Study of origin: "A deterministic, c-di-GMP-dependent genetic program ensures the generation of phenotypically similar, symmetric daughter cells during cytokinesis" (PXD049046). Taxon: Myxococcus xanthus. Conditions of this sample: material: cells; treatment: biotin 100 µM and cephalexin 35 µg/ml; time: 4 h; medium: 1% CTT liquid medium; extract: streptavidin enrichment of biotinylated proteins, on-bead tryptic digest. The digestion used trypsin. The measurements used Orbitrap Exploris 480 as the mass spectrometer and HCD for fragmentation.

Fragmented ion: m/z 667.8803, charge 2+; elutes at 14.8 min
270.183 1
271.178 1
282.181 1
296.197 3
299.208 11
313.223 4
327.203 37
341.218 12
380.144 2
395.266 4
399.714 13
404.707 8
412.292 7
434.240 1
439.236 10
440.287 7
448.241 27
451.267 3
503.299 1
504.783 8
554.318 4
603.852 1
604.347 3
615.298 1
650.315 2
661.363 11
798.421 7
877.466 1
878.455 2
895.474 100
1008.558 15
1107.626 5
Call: GAVVLPHGTGATVR (confidence 99%)
Modified residues: none
Elemental formula: C58H99N19O17
Monoisotopic mass: 1333.7466 Da
Explained intensity: 87%
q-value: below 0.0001
Protein: Large ribosomal subunit protein uL1 (rplA, Q1D7U6)
Taxon: Myxococcus xanthus
Stretches of unproven order: G1-A2, G10-R14
Identified fragments: y5 at 503.299; y6 at 604.347; y7 at 661.363; y8 at 798.421; y8 2+ at 399.714; y9 at 895.474; y9 2+ at 448.241; y10 at 1008.558; y10 2+ at 504.783; y11 at 1107.626; y11 2+ at 554.318; y12 2+ at 603.852; b4 at 327.203; b5 at 440.287; y9-H2O at 877.466; y9-NH3 at 878.455; y9-H2O 2+ at 439.236; a4 at 299.208; a5 at 412.292; int. AVV at 270.183